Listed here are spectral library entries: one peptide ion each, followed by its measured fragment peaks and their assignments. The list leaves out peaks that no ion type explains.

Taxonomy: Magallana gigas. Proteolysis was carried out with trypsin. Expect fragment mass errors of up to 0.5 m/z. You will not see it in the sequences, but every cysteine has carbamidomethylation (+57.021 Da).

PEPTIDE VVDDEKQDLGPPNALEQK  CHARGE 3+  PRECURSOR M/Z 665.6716
(448.9 50) "y8 2+";
(477.4 20) "y9 2+";
(550.4 9) "b10 2+";
(646.4 6) "y12-H2O 2+";
(647.5 17) "b12 2+";
(784.2 8) "y14 2+";
(799.5 14) "y7";
(800.5 7) "y7 M+1";
(841.7 8) "y15 2+";
(861.1 7) "b16 2+";
(896.5 15) "y8";
(899.2 100) "y16 2+";
(948.7 5) "y17 2+";
(953.6 12) "y9";
(954.5 8) "y9 M+1";
(1042.5 13) "b9";
(1043.5 5) "b9 M+1";
(1099.5 15) "b10";
(1100.6 8) "b10 M+1"
Confidence: 0.99

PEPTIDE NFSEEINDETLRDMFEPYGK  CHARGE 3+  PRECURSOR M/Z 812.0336
(262.2 2) "b2";
(679.1 2) "y11 2+";
(720.3 2) "b6";
(740.4 3) "y6";
(800.6 15) "y13 2+";
(858.1 13) "y14 2+";
(914.6 12) "y15 2+";
(979.2 15) "y16 2+";
(986.4 2) "y8";
(1043.7 29) "y17 2+";
(1087.2 100) "y18 2+"
Confidence: 0.99

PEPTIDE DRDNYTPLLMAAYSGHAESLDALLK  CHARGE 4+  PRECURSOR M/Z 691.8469
(544.9 43) "b9 2+";
(559.6 19) "y5";
(577.5 47) "y11 2+";
(610.5 44) "b10 2+";
(646.0 67) "b11 2+";
(664.4 15) "b5";
(667.5 62) "y19 3+";
(672.6 18) "y6";
(681.5 45) "b12 2+";
(702.6 49) "y13 2+";
(737.9 53) "y14 2+";
(765.4 20) "b6";
(773.6 100) "y15 2+";
(806.6 36) "b14 2+";
(839.1 81) "y16 2+";
(895.7 30) "y17 2+";
(930.2 25) "b17-H2O 2+";
(1000.7 44) "y19 2+"
Confidence: 0.99

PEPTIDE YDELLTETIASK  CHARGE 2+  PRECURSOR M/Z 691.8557
(279.1 13) "b2";
(305.3 8) "y3";
(408.2 16) "b3";
(418.3 8) "y4";
(519.3 13) "y5";
(521.2 30) "b4";
(606.3 8) "a5";
(616.4 16) "b5-H2O";
(634.3 43) "b5";
(635.4 9) "b5 M+1";
(648.4 24) "y6";
(682.7 68) "prec-H2O 2+";
(749.4 100) "y7";
(750.4 26) "y7 M+1";
(862.5 67) "y8";
(863.5 24) "y8 M+1";
(864.4 8) "b7";
(965.4 8) "b8";
(975.5 19) "y9";
(976.6 9) "y9 M+1";
(1104.6 17) "y10";
(1105.6 8) "y10 M+1"
Confidence: 0.99